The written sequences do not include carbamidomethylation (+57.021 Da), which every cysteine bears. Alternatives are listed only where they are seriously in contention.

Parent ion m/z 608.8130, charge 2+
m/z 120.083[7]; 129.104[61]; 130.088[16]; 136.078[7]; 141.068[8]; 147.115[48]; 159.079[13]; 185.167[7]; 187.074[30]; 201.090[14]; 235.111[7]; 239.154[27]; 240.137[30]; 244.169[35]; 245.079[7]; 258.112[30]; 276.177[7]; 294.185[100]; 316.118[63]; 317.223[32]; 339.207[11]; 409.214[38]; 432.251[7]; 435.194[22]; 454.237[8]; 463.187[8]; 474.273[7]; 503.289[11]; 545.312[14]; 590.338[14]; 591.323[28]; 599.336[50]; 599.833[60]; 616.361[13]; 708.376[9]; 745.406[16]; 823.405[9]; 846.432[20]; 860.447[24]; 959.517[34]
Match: GEALTEGSIDPK
Assignment confidence: 0.90
Next best: nothing close
PTMs: none; Calculated monoisotopic mass: 1215.5983 Da; Precursor error: +10.8 ppm; Intensity explained: 31%
Marked peaks: 129.10 [y1-H2O] | 130.09 [y1-NH3] | 147.12 [y1] | 159.08 [a2] | 187.07 [b2] | 244.17 [y2] | 258.11 [b3] | 454.24 [b5-H2O] | 846.43 [y8] | 959.52 [y9]

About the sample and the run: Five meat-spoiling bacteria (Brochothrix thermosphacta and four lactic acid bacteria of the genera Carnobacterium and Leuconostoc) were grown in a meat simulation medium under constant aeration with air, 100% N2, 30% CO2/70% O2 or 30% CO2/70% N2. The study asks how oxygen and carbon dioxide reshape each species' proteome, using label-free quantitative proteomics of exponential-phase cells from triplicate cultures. The sample: material: bacterial cells; medium: meat simulation medium; time: exponential growth phase. The sample was digested using trypsin. Acquired on Q Exactive HF-X with HCD.